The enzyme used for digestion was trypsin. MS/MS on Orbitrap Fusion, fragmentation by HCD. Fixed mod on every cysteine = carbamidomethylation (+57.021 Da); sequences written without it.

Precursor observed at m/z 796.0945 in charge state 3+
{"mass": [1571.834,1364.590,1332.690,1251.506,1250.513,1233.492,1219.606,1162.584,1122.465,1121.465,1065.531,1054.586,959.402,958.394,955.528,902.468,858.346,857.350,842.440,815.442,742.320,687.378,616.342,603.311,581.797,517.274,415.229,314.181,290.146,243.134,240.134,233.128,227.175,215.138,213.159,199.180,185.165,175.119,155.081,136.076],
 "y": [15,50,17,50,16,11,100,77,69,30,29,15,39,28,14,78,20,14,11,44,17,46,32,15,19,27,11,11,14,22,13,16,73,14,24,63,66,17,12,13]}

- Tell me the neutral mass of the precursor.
  It is 2385.262 Da, since (m/z − 1.00728) × 3 gives that value.

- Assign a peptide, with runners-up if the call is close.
  VISTTK[+114.0429]APAAIGPYSQAVQVDR (99%)

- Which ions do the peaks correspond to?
  136.076: Y immonium | 155.081: GP internal | 175.119: y1 | 185.165: a2 | 213.159: b2 | 240.134: APA internal | 290.146: y2 | 314.181: K[+114.0429]A internal | 415.229: TK[+114.0429]A internal | 517.274: y4 | 581.797: y10++ | 616.342: y5 | 687.378: y6 | 815.442: y7 | 902.468: y8 | 1054.586: b10 | 1065.531: y9 | 1162.584: y10 | 1219.606: y11 | 1332.690: y12 | 1571.834: b15

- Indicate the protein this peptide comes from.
  2-iminobutanoate/2-iminopropanoate deaminase (Rida, P52760), residues 8 to 29.

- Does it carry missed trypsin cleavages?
  None present.

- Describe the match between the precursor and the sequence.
  The computed m/z is 796.0957; the error is therefore -1.5 ppm.

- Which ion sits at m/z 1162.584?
  The signal at m/z 1162.584 is annotated y10: the last 10 residues (PYSQAVQVDR), charge 1+.